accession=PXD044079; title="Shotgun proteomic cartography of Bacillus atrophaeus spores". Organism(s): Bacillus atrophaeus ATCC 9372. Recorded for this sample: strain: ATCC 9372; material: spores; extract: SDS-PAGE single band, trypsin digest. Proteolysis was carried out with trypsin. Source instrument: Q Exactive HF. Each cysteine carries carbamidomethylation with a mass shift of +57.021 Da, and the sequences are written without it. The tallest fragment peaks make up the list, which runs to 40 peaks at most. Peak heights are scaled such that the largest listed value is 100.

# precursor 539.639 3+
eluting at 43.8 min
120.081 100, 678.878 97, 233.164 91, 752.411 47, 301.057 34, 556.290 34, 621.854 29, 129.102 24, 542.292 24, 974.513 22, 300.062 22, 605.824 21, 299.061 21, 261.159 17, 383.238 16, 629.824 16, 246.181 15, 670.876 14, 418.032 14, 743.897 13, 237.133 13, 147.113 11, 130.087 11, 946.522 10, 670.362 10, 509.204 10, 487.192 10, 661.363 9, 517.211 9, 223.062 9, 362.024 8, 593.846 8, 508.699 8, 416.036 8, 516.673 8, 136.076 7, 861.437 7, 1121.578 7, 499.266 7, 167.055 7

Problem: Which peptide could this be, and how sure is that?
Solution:
#1 LFNGPIRGEHLHVK (99%)

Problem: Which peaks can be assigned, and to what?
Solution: immonium F = 120.08, y1-H2O = 129.10, y1-NH3 = 130.09, y1 = 147.11, a2 = 233.16, int HV = 237.13, y2 = 246.18, b2 = 261.16, y3 = 383.24, y11^2 = 621.85, y12-NH3^2 = 670.36, y12^2 = 678.88, y13-NH3^2 = 743.90, y13^2 = 752.41, b10 = 1121.58

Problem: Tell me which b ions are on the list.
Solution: b2 and b10.

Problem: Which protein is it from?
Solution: DUF4097 domain-containing protein (BATR1942_15440, A0ABM5M1I2), residues 191 to 204.

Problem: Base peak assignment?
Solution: Peak m/z 120.081 -> immonium F: the immonium ion of phenylalanine.